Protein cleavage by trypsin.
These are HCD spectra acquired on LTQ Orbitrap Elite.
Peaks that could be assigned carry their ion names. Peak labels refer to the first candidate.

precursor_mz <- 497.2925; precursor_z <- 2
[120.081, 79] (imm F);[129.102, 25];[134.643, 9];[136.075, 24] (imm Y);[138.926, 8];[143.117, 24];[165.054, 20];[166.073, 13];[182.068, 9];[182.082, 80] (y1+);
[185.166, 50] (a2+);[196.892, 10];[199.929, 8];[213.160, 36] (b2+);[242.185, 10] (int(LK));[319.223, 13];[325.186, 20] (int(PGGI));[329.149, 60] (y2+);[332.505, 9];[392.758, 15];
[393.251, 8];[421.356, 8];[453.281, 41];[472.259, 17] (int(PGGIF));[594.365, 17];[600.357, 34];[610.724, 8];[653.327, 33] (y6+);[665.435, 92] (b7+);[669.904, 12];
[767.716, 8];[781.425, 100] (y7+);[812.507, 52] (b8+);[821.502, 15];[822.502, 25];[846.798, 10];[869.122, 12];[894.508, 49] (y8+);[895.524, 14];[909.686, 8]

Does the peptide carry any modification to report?
None.

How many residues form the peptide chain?
Length: 9 residues.

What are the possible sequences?
VLKPGGIFY, 99%

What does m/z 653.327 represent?
Peak at m/z 653.327, assigned y6+: the last 6 residues (PGGIFY), charge 1+.

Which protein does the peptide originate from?
2-methoxy-6-polyprenyl-1,4-benzoquinol methylase, mitochondrial (COQ5, P49017), residues 216 to 224.

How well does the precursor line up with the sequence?
The theoretical m/z is 497.2920, which gives an error of +0.9 ppm.

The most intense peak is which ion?
m/z 781.425 = y7+; the last 7 residues (KPGGIFY), charge 1+.